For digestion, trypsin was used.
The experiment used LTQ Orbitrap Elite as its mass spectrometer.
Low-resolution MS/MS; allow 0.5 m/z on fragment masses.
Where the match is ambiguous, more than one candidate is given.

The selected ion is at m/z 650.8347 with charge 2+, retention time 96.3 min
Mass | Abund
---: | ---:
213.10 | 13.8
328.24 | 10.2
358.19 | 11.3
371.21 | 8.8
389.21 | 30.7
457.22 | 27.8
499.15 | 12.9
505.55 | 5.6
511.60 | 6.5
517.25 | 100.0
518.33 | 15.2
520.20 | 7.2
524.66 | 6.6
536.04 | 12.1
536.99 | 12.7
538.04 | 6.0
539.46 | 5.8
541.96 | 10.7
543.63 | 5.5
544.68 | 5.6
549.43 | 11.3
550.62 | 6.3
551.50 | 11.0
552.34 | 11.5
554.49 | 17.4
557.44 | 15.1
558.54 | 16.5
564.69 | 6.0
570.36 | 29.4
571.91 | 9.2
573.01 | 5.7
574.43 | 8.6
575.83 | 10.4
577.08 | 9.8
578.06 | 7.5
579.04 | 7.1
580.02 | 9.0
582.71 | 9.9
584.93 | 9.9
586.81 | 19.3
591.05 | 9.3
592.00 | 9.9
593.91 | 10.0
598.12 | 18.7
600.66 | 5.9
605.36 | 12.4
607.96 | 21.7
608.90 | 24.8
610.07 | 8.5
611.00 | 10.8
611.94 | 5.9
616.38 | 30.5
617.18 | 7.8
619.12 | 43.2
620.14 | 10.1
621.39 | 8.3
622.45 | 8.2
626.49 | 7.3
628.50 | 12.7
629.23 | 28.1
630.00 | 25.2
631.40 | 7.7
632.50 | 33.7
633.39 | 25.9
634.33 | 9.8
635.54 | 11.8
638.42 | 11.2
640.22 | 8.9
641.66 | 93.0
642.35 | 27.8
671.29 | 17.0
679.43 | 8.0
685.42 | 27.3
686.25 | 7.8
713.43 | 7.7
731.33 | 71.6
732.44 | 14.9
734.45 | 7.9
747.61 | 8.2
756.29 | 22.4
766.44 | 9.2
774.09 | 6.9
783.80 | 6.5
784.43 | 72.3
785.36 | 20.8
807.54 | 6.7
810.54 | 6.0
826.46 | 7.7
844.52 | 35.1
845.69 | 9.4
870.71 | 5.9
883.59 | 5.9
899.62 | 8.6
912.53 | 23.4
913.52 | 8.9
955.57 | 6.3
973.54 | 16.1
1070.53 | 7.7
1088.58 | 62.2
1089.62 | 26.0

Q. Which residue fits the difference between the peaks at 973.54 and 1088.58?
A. Measured gap 115.04 versus residue mass 115.03: a match to aspartate (D).

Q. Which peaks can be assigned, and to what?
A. y4 = 389.21 | y5 +K = 517.25 | y6 +V = 616.38 | y7 +D = 731.33 | y8 +L = 844.52 | y9 +E = 973.54 | y10 +D = 1088.58 | b2 +VI = 213.10 | b3 +D = 328.24 | b4 +E = 457.22 | b5 +L = 570.36 | b6 +D = 685.42 | b7 +V = 784.43 | b8 +K = 912.53 | y4-18 = 371.21 | y7-18 = 713.43 | y8-18 = 826.46 | y9-18 = 955.57 | y10-18 = 1070.53 | b5-18 = 552.34 | b7-18 = 766.44 | precursor-18^2 = 641.66 | y5+i = 518.33 | y6+i = 617.18 | b6+i = 686.25 | y7+i = 732.44 | b7+i = 785.36 | y8+i = 845.69 | b8+i = 913.52 | y10+i = 1089.62

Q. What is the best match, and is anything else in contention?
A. VIDELDVKPDGT 99%

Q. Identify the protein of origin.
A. Collagen alpha-3(VI) chain (COL6A3, A0A8D0XST9), residues 861 to 872 (not unique: other genes encoding it, 97).

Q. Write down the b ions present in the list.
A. b2, b3, b4, b5, b6, b7 and b8.